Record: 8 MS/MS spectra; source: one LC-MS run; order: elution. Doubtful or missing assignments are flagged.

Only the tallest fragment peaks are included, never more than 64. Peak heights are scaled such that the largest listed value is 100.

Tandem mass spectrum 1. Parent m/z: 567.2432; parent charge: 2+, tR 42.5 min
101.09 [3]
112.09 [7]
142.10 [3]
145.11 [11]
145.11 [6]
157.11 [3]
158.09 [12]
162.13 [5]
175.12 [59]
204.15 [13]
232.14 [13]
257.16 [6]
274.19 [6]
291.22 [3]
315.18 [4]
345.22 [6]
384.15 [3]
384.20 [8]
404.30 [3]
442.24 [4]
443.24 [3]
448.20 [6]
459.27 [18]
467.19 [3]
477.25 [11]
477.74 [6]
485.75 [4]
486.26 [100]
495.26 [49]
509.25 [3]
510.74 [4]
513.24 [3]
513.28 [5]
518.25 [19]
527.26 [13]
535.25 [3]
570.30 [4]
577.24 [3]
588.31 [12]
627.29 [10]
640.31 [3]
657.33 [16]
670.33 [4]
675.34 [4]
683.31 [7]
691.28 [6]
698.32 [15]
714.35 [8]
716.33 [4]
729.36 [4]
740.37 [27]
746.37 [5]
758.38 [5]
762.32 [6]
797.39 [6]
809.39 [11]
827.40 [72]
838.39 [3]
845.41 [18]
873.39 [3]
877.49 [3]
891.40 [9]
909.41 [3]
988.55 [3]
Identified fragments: immonium R-NH3 (112.09) | intact tag (145.11) | y1-H2O (157.11) | y1-NH3 (158.09) | y1 (175.12) | a1 (204.15) | b1 (232.14) | y2-NH3 (257.16) | y2 (274.19) | b2-CH4SO (315.18) | y3 (345.22) | y4-NH3 (442.24) | b3-H3PO4 (448.20) | y4 (459.27) | precursor-H3PO4^2+ (518.25) | precursor-CH4SO^2+ (535.25) | y5-H2O (570.30) | b4-H3PO4 (577.24) | y5 (588.31) | y6-H3PO4 (657.33) | b5-H3PO4 (691.28) | b6-H3PO4 (762.32)
Call: (itraq4)-SM(ox)S(ph)ENAVR
Match probability: 0.95

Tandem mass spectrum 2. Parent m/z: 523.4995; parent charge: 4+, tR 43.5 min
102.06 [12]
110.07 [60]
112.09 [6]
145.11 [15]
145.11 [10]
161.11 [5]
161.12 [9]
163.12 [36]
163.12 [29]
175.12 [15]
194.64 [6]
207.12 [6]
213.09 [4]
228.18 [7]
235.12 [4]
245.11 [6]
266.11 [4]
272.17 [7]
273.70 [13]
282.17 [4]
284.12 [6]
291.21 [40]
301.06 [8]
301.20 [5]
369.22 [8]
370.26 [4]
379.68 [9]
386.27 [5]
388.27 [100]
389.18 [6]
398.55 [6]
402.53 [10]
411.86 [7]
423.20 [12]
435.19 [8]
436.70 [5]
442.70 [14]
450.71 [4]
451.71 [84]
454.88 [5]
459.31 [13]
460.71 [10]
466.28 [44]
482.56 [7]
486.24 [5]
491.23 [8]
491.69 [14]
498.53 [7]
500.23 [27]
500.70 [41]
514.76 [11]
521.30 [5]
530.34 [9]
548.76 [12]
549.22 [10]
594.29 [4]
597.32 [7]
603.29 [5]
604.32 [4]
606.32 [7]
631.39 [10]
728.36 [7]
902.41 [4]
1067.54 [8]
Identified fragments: immonium E (102.06) | immonium H (110.07) | immonium R-NH3 (112.09) | intact tag (145.11) | y2^2+ (194.64) | internal PH-CO (207.12) | internal PH (235.12) | y1 (291.21) | y2-H2O (370.26) | b6-H3PO4^2+ (379.68) | y2 (388.27) | b2 (389.18) | b7-H3PO4^2+ (423.20) | b8-H3PO4^2+ (451.71) | y3 (459.31) | b8-H2O^2+ (491.69) | b9-H3PO4^2+ (500.23) | b8^2+ (500.70) | y4 (530.34) | b10-H3PO4^2+ (548.76) | b9^2+ (549.22) | y5 (631.39) | b8-H3PO4 (902.41)
Call: (itraq4)-EDGRS(ph)SSGPPHETAAPK(itraq4)
Match probability: 0.45
Other possibilities: (itraq4)-EDGRSS(ph)SGPPHETAAPK(itraq4) - 0.45; (itraq4)-EDGRSSS(ph)GPPHETAAPK(itraq4) - 0.10
Localization is not certain.

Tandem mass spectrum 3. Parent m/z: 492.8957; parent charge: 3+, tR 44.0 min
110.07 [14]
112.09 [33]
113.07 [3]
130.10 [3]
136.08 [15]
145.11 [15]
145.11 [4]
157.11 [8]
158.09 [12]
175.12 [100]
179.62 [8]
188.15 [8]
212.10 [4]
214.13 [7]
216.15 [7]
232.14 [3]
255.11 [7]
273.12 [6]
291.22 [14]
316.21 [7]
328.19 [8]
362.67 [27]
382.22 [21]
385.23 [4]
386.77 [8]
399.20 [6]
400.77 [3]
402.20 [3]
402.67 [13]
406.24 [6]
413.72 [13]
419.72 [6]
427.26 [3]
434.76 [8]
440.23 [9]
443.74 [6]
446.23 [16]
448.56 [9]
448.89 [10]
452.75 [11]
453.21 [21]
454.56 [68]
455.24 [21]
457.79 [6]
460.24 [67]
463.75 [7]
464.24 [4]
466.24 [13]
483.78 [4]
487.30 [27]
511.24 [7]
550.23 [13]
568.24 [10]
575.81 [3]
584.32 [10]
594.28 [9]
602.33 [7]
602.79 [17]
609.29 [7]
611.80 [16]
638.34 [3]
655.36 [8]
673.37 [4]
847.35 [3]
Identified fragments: immonium R-NH3 (112.09) | immonium Y (136.08) | intact tag (145.11) | y1-H2O (157.11) | y1-NH3 (158.09) | y1 (175.12) | b2^2+ (179.62) | b3-H3PO4^2+ (214.13) | y2-NH3 (273.12) | b5-H3PO4^2+ (328.19) | y5^2+ (362.67) | b6-H3PO4^2+ (406.24) | b3-H3PO4 (427.26) | y3 (453.21) | precursor-H3PO4^3+ (460.24) | b7-H3PO4^2+ (463.75) | y8-H3PO4^2+ (511.24) | y4-H2O (550.23) | y4 (568.24) | b9-H3PO4^2+ (602.79) | b5-H3PO4 (655.36)
Call: (itraq4)-GRS(ph)IDRDYDR
Match probability: 0.99

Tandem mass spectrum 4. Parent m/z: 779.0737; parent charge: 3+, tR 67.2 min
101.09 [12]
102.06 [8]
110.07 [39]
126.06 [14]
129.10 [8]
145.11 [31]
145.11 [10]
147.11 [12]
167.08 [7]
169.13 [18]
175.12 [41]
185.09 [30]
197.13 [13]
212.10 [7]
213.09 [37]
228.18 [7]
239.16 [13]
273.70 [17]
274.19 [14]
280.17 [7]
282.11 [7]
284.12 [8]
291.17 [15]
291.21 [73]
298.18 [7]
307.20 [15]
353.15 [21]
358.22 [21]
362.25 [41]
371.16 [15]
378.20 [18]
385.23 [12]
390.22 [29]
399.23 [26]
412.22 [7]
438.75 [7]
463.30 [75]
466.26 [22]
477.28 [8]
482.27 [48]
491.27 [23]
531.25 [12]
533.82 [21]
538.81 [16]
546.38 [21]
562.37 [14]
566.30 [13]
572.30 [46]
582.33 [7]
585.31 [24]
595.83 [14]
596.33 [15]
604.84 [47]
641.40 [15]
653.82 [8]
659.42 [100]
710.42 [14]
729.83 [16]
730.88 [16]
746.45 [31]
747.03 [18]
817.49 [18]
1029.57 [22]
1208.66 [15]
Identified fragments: immonium H (110.07) | intact tag (145.11) | internal PS-H2O (167.08) | internal PV-CO (169.13) | internal PS (185.09) | internal PV (197.13) | internal NP (212.10) | internal PD (213.09) | y1-NH3 (274.19) | internal PSL-H2O (280.17) | internal PDA (284.12) | y1 (291.21) | internal PSL (298.18) | y2 (362.25) | internal PDAS (371.16) | b5-H3PO4^2+ (399.23) | internal PSLN (412.22) | y3 (463.30) | b7-H3PO4^2+ (491.27) | b7-H2O^2+ (531.25) | y4 (562.37) | y10^2+ (572.30) | b9-H3PO4^2+ (604.84) | b3 (641.40) | b9^2+ (653.82) | y5 (659.42) | b4-H2O (710.42) | y6 (746.45) | y7 (817.49) | y9 (1029.57) | b9-H3PO4 (1208.66)
Call: (itraq4)-K(itraq4)SHSS(ph)PSLNPDASPVTAK(itraq4)
Match probability: 0.65
Other possibilities: (itraq4)-K(itraq4)SHS(ph)SPSLNPDASPVTAK(itraq4) - 0.30
Localization is not certain.

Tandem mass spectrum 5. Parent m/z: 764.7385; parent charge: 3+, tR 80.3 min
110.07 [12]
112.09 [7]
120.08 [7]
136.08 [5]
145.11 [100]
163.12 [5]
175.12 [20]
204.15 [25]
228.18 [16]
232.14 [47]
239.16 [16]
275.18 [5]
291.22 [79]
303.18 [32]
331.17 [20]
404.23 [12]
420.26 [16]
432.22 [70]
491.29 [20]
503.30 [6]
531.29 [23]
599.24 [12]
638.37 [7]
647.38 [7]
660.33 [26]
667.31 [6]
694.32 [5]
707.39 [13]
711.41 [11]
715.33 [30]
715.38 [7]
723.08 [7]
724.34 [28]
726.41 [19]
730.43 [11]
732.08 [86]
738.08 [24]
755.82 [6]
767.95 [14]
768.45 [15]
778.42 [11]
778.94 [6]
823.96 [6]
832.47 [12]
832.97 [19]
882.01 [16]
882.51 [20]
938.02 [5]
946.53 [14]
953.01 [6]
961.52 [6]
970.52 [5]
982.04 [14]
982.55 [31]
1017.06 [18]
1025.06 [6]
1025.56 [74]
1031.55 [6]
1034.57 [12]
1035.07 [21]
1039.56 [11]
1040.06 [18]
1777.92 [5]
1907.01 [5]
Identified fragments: immonium R-NH3 (112.09) | immonium F (120.08) | intact tag (145.11) | a1 (204.15) | b1 (232.14) | a2 (275.18) | y1 (291.22) | b2 (303.18) | a3 (404.23) | y2 (420.26) | b3 (432.22) | y3 (491.29) | a4 (503.30) | b4 (531.29) | y4 (638.37) | y9-H3PO4^2+ (647.38) | b5 (660.33) | y5-H3PO4 (707.39) | y10-H3PO4^2+ (711.41) | precursor-H3PO4^3+ (732.08) | y11-H3PO4^2+ (767.95) | y11-H3PO4^2+ isotope (768.45) | y6-H3PO4 (778.42) | b12-H3PO4^2+ (778.94) | y12-H3PO4^2+ (832.47) | y12-H3PO4^2+ isotope (832.97) | y13-H3PO4^2+ (882.01) | y13-H3PO4^2+ isotope (882.51) | y14-H3PO4^2+ (946.53) | y15-H3PO4^2+ (982.04) | y15-H3PO4^2+ isotope (982.55)
Call: (itraq4)-SAEVELQSK(itraq4)RAS(ph)FAEK(itraq4)
Match probability: 0.85
Other possibilities: (itraq4)-SAEVELQS(ph)K(itraq4)RASFAEK(itraq4) - 0.10
Localization is not certain.

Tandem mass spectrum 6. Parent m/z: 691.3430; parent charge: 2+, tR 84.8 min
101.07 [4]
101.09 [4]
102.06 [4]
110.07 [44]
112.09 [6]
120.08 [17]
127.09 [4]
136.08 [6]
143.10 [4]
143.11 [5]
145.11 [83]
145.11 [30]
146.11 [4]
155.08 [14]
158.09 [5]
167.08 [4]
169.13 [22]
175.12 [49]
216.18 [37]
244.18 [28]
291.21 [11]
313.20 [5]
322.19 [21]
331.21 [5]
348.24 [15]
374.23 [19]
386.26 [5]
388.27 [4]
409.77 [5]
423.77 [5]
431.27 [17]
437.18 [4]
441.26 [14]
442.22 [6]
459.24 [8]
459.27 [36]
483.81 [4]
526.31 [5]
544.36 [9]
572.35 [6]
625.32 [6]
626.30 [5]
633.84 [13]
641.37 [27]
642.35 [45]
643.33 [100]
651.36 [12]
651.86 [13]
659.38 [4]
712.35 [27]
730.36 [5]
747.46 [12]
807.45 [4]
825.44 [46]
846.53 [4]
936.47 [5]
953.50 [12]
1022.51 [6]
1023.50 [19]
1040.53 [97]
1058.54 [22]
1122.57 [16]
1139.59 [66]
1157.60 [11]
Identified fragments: immonium Q (101.07) | immonium H (110.07) | immonium R-NH3 (112.09) | immonium F (120.08) | intact tag (145.11) | intact tag isotope (146.11) | y1-NH3 (158.09) | y1 (175.12) | a1 (216.18) | b1 (244.18) | b2-H2O (313.20) | y2 (322.19) | b2 (331.21) | a3 (431.27) | b3-H2O (441.26) | y3-NH3 (442.22) | y3 (459.24) | b3 (459.27) | a4 (544.36) | b4 (572.35) | y5-H2O (625.32) | y5-NH3 (626.30) | b5-H3PO4 (641.37) | precursor-H3PO4^2+ (642.35) | y5 (643.33) | y6-H3PO4 (712.35) | y7-H3PO4 (825.44) | y8-H3PO4 (953.50) | y9-H3PO4 (1040.53)
Call: (itraq4)-VSQLS(ph)PSHFR
Match probability: 0.99

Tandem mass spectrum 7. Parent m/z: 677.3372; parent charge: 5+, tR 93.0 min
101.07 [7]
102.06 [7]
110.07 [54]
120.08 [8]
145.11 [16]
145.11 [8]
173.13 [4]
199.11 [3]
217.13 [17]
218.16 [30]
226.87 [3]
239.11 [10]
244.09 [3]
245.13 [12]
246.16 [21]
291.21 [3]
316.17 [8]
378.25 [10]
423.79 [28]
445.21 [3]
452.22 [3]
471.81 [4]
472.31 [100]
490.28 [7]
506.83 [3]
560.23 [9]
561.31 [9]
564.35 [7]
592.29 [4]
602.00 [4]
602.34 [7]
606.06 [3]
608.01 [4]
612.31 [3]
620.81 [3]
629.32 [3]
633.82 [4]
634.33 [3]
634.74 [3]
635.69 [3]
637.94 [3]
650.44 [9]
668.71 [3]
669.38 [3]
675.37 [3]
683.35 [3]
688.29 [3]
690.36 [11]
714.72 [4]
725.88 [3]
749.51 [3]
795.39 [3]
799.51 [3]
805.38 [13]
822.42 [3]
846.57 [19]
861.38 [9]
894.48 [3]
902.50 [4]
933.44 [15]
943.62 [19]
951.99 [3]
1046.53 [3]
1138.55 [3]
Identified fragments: immonium Q (101.07) | immonium E (102.06) | immonium H (110.07) | immonium F (120.08) | internal PF-CO (217.13) | a1 (218.16) | internal DQ (244.09) | internal PF (245.13) | b1 (246.16) | y1 (291.21) | internal PFA (316.17) | y2 (378.25) | y5^2+ (423.79) | internal PFAE (445.21) | y6^2+ (472.31) | b3 (490.28) | y7-H3PO4^2+ (506.83) | internal PFAED (560.23) | b4 (561.31) | b9^2+ (592.29) | b10-H3PO4^2+ (633.82) | y3 (650.44) | b11-H3PO4^2+ (683.35) | internal PFAEDQ (688.29) | b5 (690.36) | y10^2+ (725.88) | y4 (749.51) | b6 (805.38) | y5 (846.57) | b7 (933.44) | y6 (943.62) | y14-NH3^2+ (951.99) | b8 (1046.53)
Call: (itraq4)-TPFAEDQLHT(ph)VPERSPENS(ph)PPVK(itraq4)SK(itraq4)
Match probability: 0.80
Other possibilities: (itraq4)-TPFAEDQLHTVPERS(ph)PENS(ph)PPVK(itraq4)SK(itraq4) - 0.15; (itraq4)-TPFAEDQLHT(ph)VPERS(ph)PENSPPVK(itraq4)SK(itraq4) - 0.05
Localization is not certain.

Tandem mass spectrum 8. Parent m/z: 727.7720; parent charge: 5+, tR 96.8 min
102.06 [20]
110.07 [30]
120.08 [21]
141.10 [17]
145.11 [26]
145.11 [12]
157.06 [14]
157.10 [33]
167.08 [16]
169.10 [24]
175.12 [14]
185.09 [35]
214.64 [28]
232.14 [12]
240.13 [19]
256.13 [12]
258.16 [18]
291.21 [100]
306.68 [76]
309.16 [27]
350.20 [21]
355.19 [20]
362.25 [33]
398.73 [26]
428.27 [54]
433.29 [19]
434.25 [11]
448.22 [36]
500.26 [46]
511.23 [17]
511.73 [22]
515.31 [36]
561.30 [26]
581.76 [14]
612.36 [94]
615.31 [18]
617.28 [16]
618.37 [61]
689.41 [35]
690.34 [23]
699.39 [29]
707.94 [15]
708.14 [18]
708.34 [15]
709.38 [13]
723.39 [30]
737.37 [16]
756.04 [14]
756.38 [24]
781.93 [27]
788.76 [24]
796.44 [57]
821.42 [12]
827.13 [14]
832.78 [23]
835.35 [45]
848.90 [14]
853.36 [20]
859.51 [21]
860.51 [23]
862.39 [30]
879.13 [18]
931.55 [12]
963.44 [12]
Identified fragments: immonium E (102.06) | immonium H (110.07) | internal AP-CO (141.10) | intact tag (145.11) | internal PS-CO (157.10) | internal PS-H2O (167.08) | internal AP (169.10) | internal PS (185.09) | y2^2+ (214.64) | b1 (232.14) | internal SAP (256.13) | y3^2+ (258.16) | y1 (291.21) | y4^2+ (306.68) | y5^2+ (350.20) | y6^2+ (398.73) | y2 (428.27) | y7^2+ (434.25) | b3 (448.22) | y3 (515.31) | b4 (561.30) | y4 (612.36) | b5 (690.34) | y5 (699.39) | b18^3+ (756.04) | b18^3+ isotope (756.38) | b12^2+ (781.93) | y6 (796.44) | b7 (862.39) | b8 (963.44)
Call: (itraq4)-SSELEGDTITLK(itraq4)PRPS(ph)ADLTNSSAPSPSHK(itraq4)
Match probability: 0.40
Other possibilities: (itraq4)-SSELEGDTITLK(itraq4)PRPSADLTNSS(ph)APSPSHK(itraq4) - 0.20; (itraq4)-SSELEGDTITLK(itraq4)PRPSADLTNS(ph)SAPSPSHK(itraq4) - 0.15; (itraq4)-SSELEGDTITLK(itraq4)PRPSADLT(ph)NSSAPSPSHK(itraq4) - 0.15
Localization is not certain.

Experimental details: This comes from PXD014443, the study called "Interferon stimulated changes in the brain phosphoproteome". The sample material stems from Mus musculus. Conditions of this sample: material: primary astrocytes; extract: singly phosphorylated peptides; fraction: 2. Digestion of the proteins employed trypsin. Source instrument: Q Exactive.